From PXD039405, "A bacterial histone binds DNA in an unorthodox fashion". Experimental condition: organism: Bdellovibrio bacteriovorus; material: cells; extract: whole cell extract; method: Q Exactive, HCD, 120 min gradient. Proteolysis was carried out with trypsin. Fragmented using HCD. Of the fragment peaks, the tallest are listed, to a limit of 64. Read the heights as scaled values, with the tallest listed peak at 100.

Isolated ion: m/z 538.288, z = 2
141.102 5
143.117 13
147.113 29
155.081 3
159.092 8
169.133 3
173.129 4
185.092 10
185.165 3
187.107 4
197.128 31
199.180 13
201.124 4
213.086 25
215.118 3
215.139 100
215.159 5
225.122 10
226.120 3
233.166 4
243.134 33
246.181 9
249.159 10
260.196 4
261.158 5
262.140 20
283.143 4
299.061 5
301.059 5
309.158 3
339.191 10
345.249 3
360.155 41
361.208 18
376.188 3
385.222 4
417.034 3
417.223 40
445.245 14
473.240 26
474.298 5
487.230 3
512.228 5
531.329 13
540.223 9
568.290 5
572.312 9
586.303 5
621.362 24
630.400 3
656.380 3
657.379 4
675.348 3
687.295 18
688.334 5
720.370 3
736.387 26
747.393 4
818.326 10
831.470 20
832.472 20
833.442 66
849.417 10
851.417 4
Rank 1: LEPDFIVDK
Reliability: firm, 99%
Could also be: none
Modified residues: none
Matched intensity: 59%
Bond coverage: 6 of 8
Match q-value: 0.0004
From protein: Uncharacterized protein (Bd3030, Q6MIW5)
Organism: Bdellovibrio bacteriovorus
Neutral mass: 1074.561 Da
Residues the ladder does not order: L1-E2, F5-I6
Matched peaks: y(1) (147.113), int PD-28 (185.092), int PD (213.086), a(2) (215.139), b(2)-18 (225.122), int FI-28 (233.166), b(2) (243.134), int FI (261.158), y(2) (262.140), int PDF (360.155), y(3) (361.208), int DFI (376.188), y(7)^2 (417.223), int PDFI (473.240), y(5) (621.362), y(6) (736.387), y(7) (833.442)